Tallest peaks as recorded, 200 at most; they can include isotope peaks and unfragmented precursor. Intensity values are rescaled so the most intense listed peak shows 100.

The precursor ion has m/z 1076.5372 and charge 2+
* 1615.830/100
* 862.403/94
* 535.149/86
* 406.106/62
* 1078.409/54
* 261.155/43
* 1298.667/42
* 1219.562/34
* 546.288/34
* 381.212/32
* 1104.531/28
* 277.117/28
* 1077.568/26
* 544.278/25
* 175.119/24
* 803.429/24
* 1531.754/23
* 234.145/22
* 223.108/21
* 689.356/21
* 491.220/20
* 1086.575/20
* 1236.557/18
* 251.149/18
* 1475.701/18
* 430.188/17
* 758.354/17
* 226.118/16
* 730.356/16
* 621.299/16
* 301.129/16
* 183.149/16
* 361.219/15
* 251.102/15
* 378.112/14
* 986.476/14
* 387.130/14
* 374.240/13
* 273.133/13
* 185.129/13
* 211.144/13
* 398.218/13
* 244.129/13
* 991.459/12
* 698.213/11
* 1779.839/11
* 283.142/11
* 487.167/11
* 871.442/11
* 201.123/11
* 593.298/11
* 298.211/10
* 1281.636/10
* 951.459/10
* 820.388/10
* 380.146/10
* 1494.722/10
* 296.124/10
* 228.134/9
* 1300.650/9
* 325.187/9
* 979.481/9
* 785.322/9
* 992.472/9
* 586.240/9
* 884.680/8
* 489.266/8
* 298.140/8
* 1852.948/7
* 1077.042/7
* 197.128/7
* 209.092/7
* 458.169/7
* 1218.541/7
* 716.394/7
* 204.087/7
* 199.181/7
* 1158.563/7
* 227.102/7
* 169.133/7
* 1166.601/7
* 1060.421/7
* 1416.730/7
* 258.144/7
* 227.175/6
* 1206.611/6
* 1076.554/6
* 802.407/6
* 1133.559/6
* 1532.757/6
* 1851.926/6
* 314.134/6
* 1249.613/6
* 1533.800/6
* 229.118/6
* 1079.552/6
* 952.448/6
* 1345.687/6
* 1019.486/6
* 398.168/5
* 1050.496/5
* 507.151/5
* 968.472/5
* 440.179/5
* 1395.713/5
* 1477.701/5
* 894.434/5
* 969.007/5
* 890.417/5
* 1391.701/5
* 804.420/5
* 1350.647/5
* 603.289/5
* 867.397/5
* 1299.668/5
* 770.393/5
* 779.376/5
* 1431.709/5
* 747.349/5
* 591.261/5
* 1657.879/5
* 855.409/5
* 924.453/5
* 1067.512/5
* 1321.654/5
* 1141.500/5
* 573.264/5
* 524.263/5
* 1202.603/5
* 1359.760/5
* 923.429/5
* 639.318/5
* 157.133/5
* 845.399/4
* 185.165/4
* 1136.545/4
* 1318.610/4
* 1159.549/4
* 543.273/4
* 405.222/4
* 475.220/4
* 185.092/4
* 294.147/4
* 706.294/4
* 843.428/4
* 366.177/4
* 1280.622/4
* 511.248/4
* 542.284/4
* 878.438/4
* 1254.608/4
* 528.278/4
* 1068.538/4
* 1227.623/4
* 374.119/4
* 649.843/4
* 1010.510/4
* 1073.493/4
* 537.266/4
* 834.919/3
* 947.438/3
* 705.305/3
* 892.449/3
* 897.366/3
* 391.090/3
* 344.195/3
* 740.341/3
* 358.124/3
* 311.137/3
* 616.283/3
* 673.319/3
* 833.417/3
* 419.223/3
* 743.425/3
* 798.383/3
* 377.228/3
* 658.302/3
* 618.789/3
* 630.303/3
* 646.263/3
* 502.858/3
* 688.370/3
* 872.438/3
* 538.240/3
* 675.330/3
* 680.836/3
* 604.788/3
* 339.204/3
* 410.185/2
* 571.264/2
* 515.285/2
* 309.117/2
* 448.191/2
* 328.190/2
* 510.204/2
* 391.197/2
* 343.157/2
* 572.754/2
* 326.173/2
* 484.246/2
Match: DTPLGHHLDSYLSGIGDINK, 99%
Mods: none | Theoretical neutral mass: 2151.0596 Da | Backbone bonds with an ion: 15 of 19 | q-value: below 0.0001 | Protein: dTMP kinase (G4VDI4) | Taxon: Schistosoma mansoni | Order not fixed by the main ion series: D1-P3, L4-G5, N19-K20
Interpreted peaks:
228.134  int(GIG)
244.129  y2-NH3+
258.144  int(LSG)
261.155  y2+
296.124  b3-H2O+
314.134  b3+
366.177  int(HLD)
374.240  y3+
405.222  int(PLGH)
484.246  b5+
489.266  y4+
528.278  y5-H2O+
542.284  int(PLGHH)
546.288  y5+
603.289  b6-H2O+
618.789  b11++
621.299  b6+
675.330  b12++
689.356  y13-NH3++
716.394  y7+
740.341  b7-H2O+
747.349  b14++
758.354  b7+
803.429  y8+
834.919  y15++
871.442  b8+
872.438  b8+ 13C
968.472  b9-H2O+
986.476  b9+
1010.510  y19-NH3++
1067.512  parent-H2O++
1073.493  b10+
1166.601  y11+
1218.541  b11-H2O+
1236.557  b11+
1281.636  y12+
1475.701  b14-H2O+
1531.754  y14+
1532.757  y14+ 13C

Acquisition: Sample species: Schistosoma mansoni. Adult worms perfused from mice at 45 days, fixed in RNAlater, microdissected; sonicated, RapiGest denaturation, reduction/alkylation, trypsin digestion; nano-LC-MS/MS DDA on Q Exactive HF, Orbitrap Fusion (CID/HCD) or Q Exactive (geLC). Sample details: material: male posterior third (back end); time: adult, 45 days after mouse infection; sex: male. The enzyme used for digestion was trypsin.